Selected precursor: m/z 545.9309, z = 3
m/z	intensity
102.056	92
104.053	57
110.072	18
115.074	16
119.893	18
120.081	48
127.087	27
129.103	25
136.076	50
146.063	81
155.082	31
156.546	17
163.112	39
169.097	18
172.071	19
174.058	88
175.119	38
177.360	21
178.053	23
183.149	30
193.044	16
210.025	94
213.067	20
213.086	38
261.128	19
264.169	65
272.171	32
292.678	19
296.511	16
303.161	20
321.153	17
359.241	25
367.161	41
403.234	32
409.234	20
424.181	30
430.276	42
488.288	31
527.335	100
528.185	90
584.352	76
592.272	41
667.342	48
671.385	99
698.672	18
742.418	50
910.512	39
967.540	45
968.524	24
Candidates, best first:
1) (ac)-MEPGPDGPAASGPAAIR	very strong, 99%
Theoretical neutral mass: 1634.7723 Da | Cleavages seen: 11 of 16 | Species: Homo sapiens | Neutral mass: 1634.771 Da | Order not shown by the fragments: P3-D6, P8-A9, A15-I16
Matched peaks:
- immonium E, 102.056
- immonium M, 104.053
- int(PG-CO), 127.087
- a1, 146.063
- int(PG), 155.082
- int(PA), 169.097
- b1, 174.058
- y1, 175.119
- int(PD), 213.086
- y5(2+), 264.169
- y6(2+), 292.678
- y3, 359.241
- int(PGPD), 367.161
- int(PGPDG), 424.181
- y4, 430.276
- y5, 527.335
- y6, 584.352
- y15(2+), 667.342
- y7, 671.385
- y8, 742.418
- y10, 910.512
- y11, 967.540

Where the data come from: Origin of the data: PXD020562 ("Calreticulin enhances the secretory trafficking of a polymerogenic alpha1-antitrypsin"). Derived from Homo sapiens. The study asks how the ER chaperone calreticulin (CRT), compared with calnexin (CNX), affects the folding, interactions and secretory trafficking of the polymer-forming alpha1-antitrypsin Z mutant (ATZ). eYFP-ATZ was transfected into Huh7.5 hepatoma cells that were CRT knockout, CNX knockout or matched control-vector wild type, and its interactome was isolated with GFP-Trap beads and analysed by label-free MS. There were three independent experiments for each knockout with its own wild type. Recorded for this sample: strain: Huh7.5; material: hepatoma cells; treatment: transfected with eYFP-ATZ; extract: GFP-Trap pull-down of eYFP-ATZ. Digestion enzyme: trypsin. The experiment used HCD for fragmentation.